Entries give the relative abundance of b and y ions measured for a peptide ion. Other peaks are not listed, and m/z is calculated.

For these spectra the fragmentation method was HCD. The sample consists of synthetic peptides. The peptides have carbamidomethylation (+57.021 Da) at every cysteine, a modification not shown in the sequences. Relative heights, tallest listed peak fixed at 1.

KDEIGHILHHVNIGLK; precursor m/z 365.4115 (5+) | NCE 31
147.113,"1.00" (y1)
244.129,"0.10" (b2)
260.197,"0.33" (y2)
317.218,"0.84" (y3)
340.672,"0.15" (b6^2)
373.172,"0.16" (b3)
390.740,"0.10" (y7^2)
394.212,"0.13" (b10^3)
397.214,"0.03" (b7^2)
427.235,"0.03" (b11^3)
430.302,"0.05" (y4)
446.598,"0.02" (y12^3)
459.269,"0.04" (y8^2)
465.249,"0.31" (b12^3)
522.285,"0.30" (b9^2)
543.277,"0.08" (b5)
572.353,"0.03" (y10^2)
590.815,"0.26" (b10^2)
643.414,"0.03" (y6)
680.336,"0.21" (b6)
780.473,"0.04" (y7)
793.420,"0.04" (b7)
906.504,"0.16" (b8)
1043.563,"0.11" (b9)

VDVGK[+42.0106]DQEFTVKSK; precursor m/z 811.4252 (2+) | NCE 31
147.113,"0.14" (y1)
215.103,"0.45" (b2)
234.145,"0.55" (y2)
362.240,"0.71" (y3)
461.308,"0.16" (y4)
562.356,"0.16" (y5)
654.843,"0.85" (y11^2)
704.378,"0.90" (y12^2)
709.424,"0.39" (y6)
761.891,"0.14" (y13^2)
838.467,"0.20" (y7)
966.525,"0.43" (y8)
1081.552,"1.00" (y9)
1308.679,"0.84" (y11)

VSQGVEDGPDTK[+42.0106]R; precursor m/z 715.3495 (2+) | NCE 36
175.119,"0.12" (y1)
187.108,"0.05" (b2)
315.166,"0.01" (b3)
345.224,"0.06" (y2)
372.188,"0.15" (b4)
446.272,"0.33" (y3)
471.256,"0.02" (b5)
561.299,"0.04" (y4)
658.352,"0.17" (y5)
715.373,"1.00" (y6)
830.400,"0.35" (y7)
959.443,"0.52" (y8)
1058.511,"0.12" (y9)
1115.533,"0.39" (y10)
1330.623,"0.03" (y12)

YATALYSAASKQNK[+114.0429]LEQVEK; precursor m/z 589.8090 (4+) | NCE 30
147.113,"0.16" (y1)
235.108,"0.31" (b2)
276.155,"0.21" (y2)
336.155,"0.07" (b3)
375.224,"0.14" (y3)
407.193,"0.10" (b4)
494.277,"0.04" (y7^2)
503.282,"0.11" (y4)
505.942,"0.03" (y12^3)
520.277,"0.18" (b5)
529.621,"0.02" (y13^3)
551.299,"0.03" (y8^2)
558.632,"0.03" (y14^3)
612.987,"0.07" (y15^3)
615.328,"0.03" (y9^2)
632.325,"0.23" (y5)
650.681,"0.02" (y16^3)
674.360,"0.02" (y17^3)
679.375,"0.14" (y10^2)
683.340,"0.05" (b6)
708.043,"0.02" (y18^3)
722.891,"0.46" (y11^2)
745.409,"0.18" (y6)
758.410,"0.73" (y12^2)
793.928,"0.57" (y13^2)
837.444,"1.00" (y14^2)
918.976,"0.50" (y15^2)
975.518,"0.16" (y16^2)
987.547,"0.03" (y7)
1011.037,"0.05" (y17^2)
1101.590,"0.04" (y8)
1229.648,"0.05" (y9)
1357.743,"0.01" (y10)

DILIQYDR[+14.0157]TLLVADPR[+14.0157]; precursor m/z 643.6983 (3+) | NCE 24
229.118,"0.29" (b2)
286.187,"1.00" (y2)
342.202,"0.38" (b3)
342.706,"0.03" (y6^2)
401.214,"0.03" (y3)
455.286,"0.12" (b4)
472.251,"0.13" (y4)
516.280,"0.03" (b8^2)
534.830,"0.01" (y9^2)
566.803,"0.16" (b9^2)
571.320,"0.24" (y5)
583.345,"0.03" (b5)
592.343,"0.04" (y10^2)
623.346,"0.12" (b10^2)
673.875,"0.17" (y11^2)
679.888,"0.08" (b11^2)
684.404,"0.29" (y6)
737.904,"0.52" (y12^2)
746.408,"0.02" (b6)
794.446,"0.35" (y13^2)
797.488,"0.02" (y7)
850.988,"0.28" (y14^2)
1031.552,"0.01" (b8)
1132.600,"0.09" (b9)
1245.684,"0.10" (b10)
1358.768,"0.03" (b11)